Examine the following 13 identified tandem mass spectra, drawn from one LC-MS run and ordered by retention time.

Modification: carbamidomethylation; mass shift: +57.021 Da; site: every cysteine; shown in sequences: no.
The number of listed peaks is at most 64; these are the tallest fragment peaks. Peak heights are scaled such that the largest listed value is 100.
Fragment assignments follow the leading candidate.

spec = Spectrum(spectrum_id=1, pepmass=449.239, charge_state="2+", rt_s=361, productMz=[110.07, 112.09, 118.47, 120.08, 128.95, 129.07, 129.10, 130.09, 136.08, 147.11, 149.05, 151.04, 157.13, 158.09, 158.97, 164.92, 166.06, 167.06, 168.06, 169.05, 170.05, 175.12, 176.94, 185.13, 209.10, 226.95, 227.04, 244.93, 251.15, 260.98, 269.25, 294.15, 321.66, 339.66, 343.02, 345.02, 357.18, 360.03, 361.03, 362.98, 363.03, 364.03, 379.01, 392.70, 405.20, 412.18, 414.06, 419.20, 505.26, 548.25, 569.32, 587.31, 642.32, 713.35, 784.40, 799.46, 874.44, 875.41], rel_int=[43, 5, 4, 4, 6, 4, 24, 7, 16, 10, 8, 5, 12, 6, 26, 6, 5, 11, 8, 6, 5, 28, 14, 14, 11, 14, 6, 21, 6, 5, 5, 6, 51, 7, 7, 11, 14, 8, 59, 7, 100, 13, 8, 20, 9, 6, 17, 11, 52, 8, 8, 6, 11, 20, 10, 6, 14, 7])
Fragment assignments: 175.12 -> y1 | 505.26 -> y4 | 642.32 -> y5 | 321.66 -> y5^2 | 713.35 -> y6 | 357.18 -> y6^2 | 784.40 -> y7 | 392.70 -> y7^2 | 185.13 -> b2 | 158.09 -> y1-NH3 | 157.13 -> a2 | 110.07 -> imm. H | 112.09 -> imm. R-NH3
Best match: IAAHGLCR
How sure: 98%
Next best: n/a

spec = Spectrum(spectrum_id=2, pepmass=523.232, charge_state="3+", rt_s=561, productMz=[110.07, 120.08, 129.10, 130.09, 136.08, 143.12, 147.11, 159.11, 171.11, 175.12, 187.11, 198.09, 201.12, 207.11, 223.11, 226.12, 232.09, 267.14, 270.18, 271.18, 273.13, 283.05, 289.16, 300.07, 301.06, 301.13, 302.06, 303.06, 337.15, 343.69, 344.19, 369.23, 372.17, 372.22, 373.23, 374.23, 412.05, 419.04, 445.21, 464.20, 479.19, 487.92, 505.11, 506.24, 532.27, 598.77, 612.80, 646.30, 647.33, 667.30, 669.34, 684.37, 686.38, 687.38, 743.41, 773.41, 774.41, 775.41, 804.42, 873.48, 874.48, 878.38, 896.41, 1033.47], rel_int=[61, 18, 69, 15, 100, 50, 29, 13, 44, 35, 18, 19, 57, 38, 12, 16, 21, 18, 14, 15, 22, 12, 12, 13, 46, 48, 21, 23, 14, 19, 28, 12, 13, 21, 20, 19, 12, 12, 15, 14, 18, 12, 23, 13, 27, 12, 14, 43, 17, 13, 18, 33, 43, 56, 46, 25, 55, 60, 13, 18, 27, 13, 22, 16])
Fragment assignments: 175.12 -> y1 | 289.16 -> y2 | 532.27 -> y4 | 646.30 -> y5 | 896.41 -> y7 | 1033.47 -> y8 | 598.77 -> y9^2 | 667.30 -> y10^2 | 372.17 -> b3 | 878.38 -> y7-H2O | 207.11 -> a2 | 110.07 -> imm. H | 136.08 -> imm. Y
Best match: AYHYHSYNGWNR
How sure: 99%
Next best: n/a

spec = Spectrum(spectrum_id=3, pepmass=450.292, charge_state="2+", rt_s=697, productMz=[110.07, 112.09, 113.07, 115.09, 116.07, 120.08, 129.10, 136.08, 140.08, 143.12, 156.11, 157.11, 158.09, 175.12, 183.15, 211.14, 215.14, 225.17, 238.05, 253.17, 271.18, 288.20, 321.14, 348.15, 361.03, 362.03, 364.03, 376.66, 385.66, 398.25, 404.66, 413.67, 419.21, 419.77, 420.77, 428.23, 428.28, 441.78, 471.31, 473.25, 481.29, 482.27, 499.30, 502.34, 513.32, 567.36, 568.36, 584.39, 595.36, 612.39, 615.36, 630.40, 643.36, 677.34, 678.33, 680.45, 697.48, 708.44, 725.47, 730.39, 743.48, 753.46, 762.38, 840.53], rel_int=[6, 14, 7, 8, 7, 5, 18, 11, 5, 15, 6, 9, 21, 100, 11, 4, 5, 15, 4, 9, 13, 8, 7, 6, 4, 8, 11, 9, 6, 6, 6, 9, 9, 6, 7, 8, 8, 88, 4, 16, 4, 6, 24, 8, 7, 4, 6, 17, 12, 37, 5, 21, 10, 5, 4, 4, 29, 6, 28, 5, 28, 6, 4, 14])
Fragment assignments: 175.12 -> y1 | 288.20 -> y2 | 502.34 -> y4 | 630.40 -> y5 | 743.48 -> y6 | 398.25 -> b3 | 499.30 -> b4 | 612.39 -> b5 | 725.47 -> b6 | 157.11 -> y1-H2O | 158.09 -> y1-NH3 | 271.18 -> y2-NH3 | 253.17 -> b2-NH3 | 481.29 -> b4-H2O | 482.27 -> b4-NH3 | 595.36 -> b5-NH3 | 708.44 -> b6-NH3 | 471.31 -> a4 | 584.39 -> a5 | 697.48 -> a6 | 441.78 -> p-NH3^2 | 215.14 -> int. TL | 112.09 -> imm. R-NH3
Best match: RLQTLLR
How sure: 99%
Next best: n/a

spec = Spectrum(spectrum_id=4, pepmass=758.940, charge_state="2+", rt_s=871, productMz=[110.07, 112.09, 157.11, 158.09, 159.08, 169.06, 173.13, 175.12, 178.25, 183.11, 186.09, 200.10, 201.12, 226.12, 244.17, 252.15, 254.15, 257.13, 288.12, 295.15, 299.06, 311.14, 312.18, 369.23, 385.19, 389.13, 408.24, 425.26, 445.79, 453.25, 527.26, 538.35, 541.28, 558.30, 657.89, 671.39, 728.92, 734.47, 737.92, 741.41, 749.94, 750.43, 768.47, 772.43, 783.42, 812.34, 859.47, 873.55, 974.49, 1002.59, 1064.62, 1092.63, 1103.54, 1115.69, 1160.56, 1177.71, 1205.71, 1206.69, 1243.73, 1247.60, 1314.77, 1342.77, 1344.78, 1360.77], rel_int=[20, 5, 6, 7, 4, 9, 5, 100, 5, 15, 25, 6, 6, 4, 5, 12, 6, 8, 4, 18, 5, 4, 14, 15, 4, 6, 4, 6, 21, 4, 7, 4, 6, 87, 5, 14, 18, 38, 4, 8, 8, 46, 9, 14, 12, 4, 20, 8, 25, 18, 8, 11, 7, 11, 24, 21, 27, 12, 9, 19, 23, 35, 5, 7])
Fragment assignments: 175.12 -> y1 | 312.18 -> y2 | 425.26 -> y3 | 538.35 -> y4 | 734.47 -> y6 | 445.79 -> y7^2 | 186.09 -> b2 | 257.13 -> b3 | 385.19 -> b5 | 783.42 -> b8 | 1092.63 -> b11 | 1205.71 -> b12 | 1342.77 -> b13 | 157.11 -> y1-H2O | 295.15 -> y2-NH3 | 408.24 -> y3-NH3 | 873.55 -> y7-NH3 | 1002.59 -> y8-NH3 | 1115.69 -> y9-NH3 | 1243.73 -> y11-NH3 | 1314.77 -> y12-NH3 | 657.89 -> y12-NH3^2 | 169.06 -> b2-NH3 | 158.09 -> a2 | 1064.62 -> a11 | 1177.71 -> a12 | 749.94 -> p-H2O^2 | 750.43 -> p-NH3^2 | 200.10 -> int. QA | 110.07 -> imm. H | 112.09 -> imm. R-NH3
Best match: GQAGALERPVLIHR
How sure: 99%
Next best: n/a
Probable second peptide in the scan: LSASGEDSTIPQASR/2 at m/z 759.87, with 201.12 -> b2 | 558.30 -> y5 | 671.39 -> y6 | 859.47 -> y8 | 974.49 -> y9 | 1103.54 -> y10 | 1160.56 -> y11

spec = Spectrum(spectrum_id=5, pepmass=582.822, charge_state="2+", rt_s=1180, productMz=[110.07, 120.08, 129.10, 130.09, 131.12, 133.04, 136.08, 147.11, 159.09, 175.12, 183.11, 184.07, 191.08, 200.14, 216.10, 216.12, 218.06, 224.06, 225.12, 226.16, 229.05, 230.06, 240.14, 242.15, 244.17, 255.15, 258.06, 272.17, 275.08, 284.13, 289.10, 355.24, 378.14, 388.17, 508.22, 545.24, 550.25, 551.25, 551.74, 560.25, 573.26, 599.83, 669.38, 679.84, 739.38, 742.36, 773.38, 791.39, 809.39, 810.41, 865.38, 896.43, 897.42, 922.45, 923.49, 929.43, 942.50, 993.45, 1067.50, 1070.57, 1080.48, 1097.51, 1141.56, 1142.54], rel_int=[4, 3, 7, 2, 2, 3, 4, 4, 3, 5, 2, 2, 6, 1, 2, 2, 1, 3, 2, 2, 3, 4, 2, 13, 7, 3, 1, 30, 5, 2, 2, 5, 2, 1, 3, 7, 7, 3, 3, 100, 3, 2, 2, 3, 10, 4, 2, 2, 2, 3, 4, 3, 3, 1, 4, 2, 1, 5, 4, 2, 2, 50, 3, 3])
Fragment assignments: 175.12 -> y1 | 272.17 -> y2 | 739.38 -> y7 | 810.41 -> y8 | 923.49 -> y9 | 242.15 -> b2 | 355.24 -> b3 | 255.15 -> y2-NH3 | 225.12 -> b2-NH3
Best match: LQLAPSPADPR
How sure: 99%
Next best: n/a

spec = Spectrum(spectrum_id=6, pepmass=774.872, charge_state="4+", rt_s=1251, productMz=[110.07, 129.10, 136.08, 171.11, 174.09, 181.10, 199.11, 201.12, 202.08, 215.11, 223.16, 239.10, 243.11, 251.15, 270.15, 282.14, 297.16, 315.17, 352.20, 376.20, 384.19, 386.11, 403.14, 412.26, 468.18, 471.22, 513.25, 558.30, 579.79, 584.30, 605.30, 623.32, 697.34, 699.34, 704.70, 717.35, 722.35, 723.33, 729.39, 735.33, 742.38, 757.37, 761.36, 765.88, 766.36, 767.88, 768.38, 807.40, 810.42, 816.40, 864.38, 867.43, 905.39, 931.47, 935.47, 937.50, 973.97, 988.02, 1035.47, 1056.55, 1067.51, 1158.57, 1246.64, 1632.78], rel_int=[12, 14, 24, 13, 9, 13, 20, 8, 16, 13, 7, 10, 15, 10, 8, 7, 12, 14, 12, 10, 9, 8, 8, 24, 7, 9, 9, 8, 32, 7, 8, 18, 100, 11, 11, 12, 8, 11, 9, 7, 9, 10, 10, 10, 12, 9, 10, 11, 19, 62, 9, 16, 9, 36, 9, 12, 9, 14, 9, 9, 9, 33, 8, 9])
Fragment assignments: 376.20 -> y4 | 513.25 -> y5 | 697.34 -> y7 | 810.42 -> y8 | 1158.57 -> y12 | 579.79 -> y12^2 | 623.32 -> y13^2 | 717.35 -> y15^2 | 767.88 -> y16^2 | 816.40 -> y17^2 | 1067.51 -> y23^2 | 766.36 -> y24^3 | 202.08 -> b2 | 315.17 -> b3 | 215.11 -> y2-NH3 | 807.40 -> y17-H2O^2 | 297.16 -> b3-H2O | 384.19 -> b4-H2O | 471.22 -> b5-H2O | 584.30 -> b6-H2O | 174.09 -> a2 | 171.11 -> int. PT-CO | 181.10 -> int. PT-H2O | 199.11 -> int. PT | 201.12 -> int. SL | 223.16 -> int. HL-CO | 251.15 -> int. HL | 110.07 -> imm. H | 136.08 -> imm. Y | 768.38 -> y16^2+i
Best match: NSLSSLPTYSTGGAEPTTSSPGGHLPSHGSGR
How sure: 90%
Next best: n/a

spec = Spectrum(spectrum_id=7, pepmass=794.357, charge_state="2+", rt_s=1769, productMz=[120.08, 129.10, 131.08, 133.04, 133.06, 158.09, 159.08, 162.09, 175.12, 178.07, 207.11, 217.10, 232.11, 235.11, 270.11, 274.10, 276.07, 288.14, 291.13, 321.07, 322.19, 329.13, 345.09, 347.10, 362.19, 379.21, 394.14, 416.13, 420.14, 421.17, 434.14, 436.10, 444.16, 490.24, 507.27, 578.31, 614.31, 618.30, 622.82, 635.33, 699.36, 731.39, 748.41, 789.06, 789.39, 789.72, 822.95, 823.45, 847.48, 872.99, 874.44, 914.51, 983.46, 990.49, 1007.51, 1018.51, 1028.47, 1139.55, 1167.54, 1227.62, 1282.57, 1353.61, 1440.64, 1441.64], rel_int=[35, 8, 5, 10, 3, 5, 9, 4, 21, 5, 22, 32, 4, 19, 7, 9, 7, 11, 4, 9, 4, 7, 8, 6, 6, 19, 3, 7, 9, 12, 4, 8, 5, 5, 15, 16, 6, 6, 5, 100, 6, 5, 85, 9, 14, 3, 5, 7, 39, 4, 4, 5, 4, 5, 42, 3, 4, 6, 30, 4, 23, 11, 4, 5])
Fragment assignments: 175.12 -> y1 | 322.19 -> y2 | 379.21 -> y3 | 507.27 -> y4 | 578.31 -> y5 | 635.33 -> y6 | 748.41 -> y7 | 847.48 -> y8 | 1007.51 -> y9 | 1167.54 -> y10 | 1282.57 -> y11 | 1353.61 -> y12 | 1440.64 -> y13 | 235.11 -> b2 | 421.17 -> b4 | 158.09 -> y1-NH3 | 362.19 -> y3-NH3 | 490.24 -> y4-NH3 | 618.30 -> y6-NH3 | 731.39 -> y7-NH3 | 990.49 -> y9-NH3 | 217.10 -> b2-H2O | 288.14 -> b3-H2O | 207.11 -> a2 | 131.08 -> int. SA-CO | 159.08 -> int. SA | 274.10 -> int. SAD | 276.07 -> int. DC | 321.07 -> int. CC | 420.14 -> int. CCV | 434.14 -> int. SADC | 436.10 -> int. DCC | 120.08 -> imm. F | 133.04 -> imm. C(cam) | 1441.64 -> y13+i
Best match: FSADCCVLGAQGFR
How sure: 99%
Next best: n/a

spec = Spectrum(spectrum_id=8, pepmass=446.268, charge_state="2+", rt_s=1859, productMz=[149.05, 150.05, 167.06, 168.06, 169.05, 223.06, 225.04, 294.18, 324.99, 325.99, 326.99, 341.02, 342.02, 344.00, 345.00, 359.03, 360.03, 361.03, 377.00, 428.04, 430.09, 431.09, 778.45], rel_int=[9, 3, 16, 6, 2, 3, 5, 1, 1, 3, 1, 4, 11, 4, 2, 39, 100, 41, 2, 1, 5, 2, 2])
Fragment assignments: 294.18 -> y2 | 778.45 -> y8
Best match: IGGISGIFK
How sure: 90%
Next best: n/a

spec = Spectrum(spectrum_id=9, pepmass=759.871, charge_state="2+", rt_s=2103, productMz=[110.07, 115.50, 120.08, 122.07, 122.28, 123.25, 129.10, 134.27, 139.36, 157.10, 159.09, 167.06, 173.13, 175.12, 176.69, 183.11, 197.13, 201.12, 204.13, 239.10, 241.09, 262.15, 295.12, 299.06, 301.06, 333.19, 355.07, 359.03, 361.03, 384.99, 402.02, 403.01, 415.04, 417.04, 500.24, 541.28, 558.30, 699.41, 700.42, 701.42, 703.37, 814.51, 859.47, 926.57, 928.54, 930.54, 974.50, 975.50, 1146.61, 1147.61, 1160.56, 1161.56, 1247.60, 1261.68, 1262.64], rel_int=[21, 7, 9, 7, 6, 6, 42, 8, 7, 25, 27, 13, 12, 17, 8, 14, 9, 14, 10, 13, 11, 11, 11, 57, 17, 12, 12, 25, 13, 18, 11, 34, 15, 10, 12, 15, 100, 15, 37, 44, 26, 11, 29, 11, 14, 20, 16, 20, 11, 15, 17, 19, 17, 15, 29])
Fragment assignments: 175.12 -> y1 | 262.15 -> y2 | 333.19 -> y3 | 558.30 -> y5 | 859.47 -> y8 | 974.50 -> y9 | 1160.56 -> y11 | 1247.60 -> y12 | 201.12 -> b2 | 541.28 -> y5-NH3 | 183.11 -> b2-H2O | 173.13 -> a2 | 975.50 -> y9+i | 1161.56 -> y11+i
Best match: LSASGEDSTIPQASR
How sure: 99%
Next best: n/a

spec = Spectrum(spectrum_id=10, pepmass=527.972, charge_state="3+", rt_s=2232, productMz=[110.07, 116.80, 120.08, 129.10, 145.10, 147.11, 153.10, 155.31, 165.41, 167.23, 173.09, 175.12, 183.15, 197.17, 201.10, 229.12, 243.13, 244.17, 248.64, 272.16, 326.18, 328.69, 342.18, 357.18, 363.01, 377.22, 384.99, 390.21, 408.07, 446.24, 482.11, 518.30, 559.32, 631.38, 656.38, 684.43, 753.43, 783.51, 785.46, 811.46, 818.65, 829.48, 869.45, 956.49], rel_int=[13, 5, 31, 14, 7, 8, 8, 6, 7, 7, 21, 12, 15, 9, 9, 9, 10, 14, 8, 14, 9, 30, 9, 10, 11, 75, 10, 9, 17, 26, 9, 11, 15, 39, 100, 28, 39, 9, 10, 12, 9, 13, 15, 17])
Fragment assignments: 175.12 -> y1 | 446.24 -> y4 | 559.32 -> y5 | 656.38 -> y6 | 328.69 -> y6^2 | 753.43 -> y7 | 377.22 -> y7^2 | 518.30 -> b4 | 631.38 -> b5 | 829.48 -> b7 | 342.18 -> y3-NH3 | 243.13 -> int. EL | 120.08 -> imm. F
Best match: KFELLPTPPLSPSR
How sure: 99%
Next best: n/a

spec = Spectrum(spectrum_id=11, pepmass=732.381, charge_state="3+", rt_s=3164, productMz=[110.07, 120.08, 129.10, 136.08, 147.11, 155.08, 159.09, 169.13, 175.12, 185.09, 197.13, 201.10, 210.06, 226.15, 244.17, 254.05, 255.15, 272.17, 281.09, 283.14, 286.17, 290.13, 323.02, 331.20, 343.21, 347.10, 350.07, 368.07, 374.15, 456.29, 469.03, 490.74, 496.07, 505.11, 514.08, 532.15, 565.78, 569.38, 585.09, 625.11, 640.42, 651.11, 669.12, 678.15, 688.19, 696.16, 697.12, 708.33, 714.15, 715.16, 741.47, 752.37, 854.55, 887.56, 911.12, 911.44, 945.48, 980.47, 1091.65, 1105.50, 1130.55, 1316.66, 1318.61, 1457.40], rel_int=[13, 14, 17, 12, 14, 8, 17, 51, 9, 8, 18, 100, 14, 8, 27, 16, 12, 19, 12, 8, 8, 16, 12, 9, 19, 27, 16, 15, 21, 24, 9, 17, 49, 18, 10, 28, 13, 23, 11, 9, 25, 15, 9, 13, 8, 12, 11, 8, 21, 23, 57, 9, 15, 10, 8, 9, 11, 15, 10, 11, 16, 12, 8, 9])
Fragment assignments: 175.12 -> y1 | 272.17 -> y2 | 343.21 -> y3 | 456.29 -> y4 | 569.38 -> y5 | 741.47 -> y7 | 854.55 -> y8 | 255.15 -> y2-NH3 | 283.14 -> int. PGQ | 286.17 -> int. LTA | 110.07 -> imm. H | 120.08 -> imm. F
Best match: ETPGQHFEGLNMLTALLAPR
How sure: 90%
Next best: n/a

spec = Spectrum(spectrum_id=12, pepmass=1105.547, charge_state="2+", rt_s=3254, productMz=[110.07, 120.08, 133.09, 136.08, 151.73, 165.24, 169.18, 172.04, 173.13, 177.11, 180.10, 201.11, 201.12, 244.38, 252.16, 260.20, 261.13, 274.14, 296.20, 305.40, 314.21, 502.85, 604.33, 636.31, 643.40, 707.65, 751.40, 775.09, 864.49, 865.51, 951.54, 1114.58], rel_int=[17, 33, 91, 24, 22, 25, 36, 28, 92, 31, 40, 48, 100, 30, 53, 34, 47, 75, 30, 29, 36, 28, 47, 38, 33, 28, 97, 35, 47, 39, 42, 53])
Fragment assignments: 260.20 -> y2 | 604.33 -> y5 | 751.40 -> y6 | 864.49 -> y7 | 1114.58 -> y9 | 201.12 -> b2 | 314.21 -> b3 | 296.20 -> b3-H2O | 173.13 -> a2 | 261.13 -> int. LM[Oxidation] | 120.08 -> imm. F | 136.08 -> imm. Y
Best match: TVLM[Oxidation]ACSGLFYSIFTDQLK
How sure: 90%
Next best: n/a

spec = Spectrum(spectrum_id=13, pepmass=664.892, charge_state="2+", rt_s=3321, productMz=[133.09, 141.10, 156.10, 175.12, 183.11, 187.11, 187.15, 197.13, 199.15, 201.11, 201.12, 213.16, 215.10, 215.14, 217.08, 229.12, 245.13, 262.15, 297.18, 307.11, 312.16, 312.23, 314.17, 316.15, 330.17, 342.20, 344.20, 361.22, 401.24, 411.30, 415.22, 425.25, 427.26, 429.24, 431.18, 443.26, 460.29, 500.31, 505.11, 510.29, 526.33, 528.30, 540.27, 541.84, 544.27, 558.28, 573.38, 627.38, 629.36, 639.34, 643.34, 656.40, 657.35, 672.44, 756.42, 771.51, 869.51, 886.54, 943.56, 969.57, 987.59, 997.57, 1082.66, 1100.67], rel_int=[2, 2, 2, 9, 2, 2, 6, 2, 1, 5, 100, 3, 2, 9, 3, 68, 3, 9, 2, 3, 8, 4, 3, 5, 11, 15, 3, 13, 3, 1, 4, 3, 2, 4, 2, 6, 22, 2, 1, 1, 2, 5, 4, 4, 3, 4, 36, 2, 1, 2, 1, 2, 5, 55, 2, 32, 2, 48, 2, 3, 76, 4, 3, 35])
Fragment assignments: 175.12 -> y1 | 262.15 -> y2 | 361.22 -> y3 | 460.29 -> y4 | 573.38 -> y5 | 672.44 -> y6 | 771.51 -> y7 | 886.54 -> y8 | 987.59 -> y9 | 1100.67 -> y10 | 229.12 -> b2 | 342.20 -> b3 | 443.26 -> b4 | 558.28 -> b5 | 657.35 -> b6 | 756.42 -> b7 | 245.13 -> y2-NH3 | 344.20 -> y3-NH3 | 969.57 -> y9-H2O | 1082.66 -> y10-H2O | 541.84 -> y10-H2O^2 | 540.27 -> b5-H2O | 639.34 -> b6-H2O | 201.12 -> a2 | 629.36 -> a6 | 187.11 -> int. VS | 187.15 -> int. LT-CO | 197.13 -> int. LT-H2O | 199.15 -> int. VV | 213.16 -> int. VI | 215.10 -> int. DV | 215.14 -> int. LT | 217.08 -> int. TD | 312.16 -> int. LTD-H2O | 312.23 -> int. VVI | 314.17 -> int. DVV | 316.15 -> int. TDV | 330.17 -> int. LTD | 411.30 -> int. VVIV | 415.22 -> int. TDVV | 427.26 -> int. DVVI | 429.24 -> int. LTDV
Best match: DILTDVVIVVSR
How sure: 99%
Next best: n/a

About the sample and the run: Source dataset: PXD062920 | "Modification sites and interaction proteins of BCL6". The biological source of the sample is Homo sapiens. The sample: material: BCL6 immunocomplex gel band; extract: BCL6 immunoprecipitation, in-gel trypsin digest; treatment: bait: BCL6. Proteolysis: trypsin. Spectra from Orbitrap Fusion Lumos, fragmentation method HCD.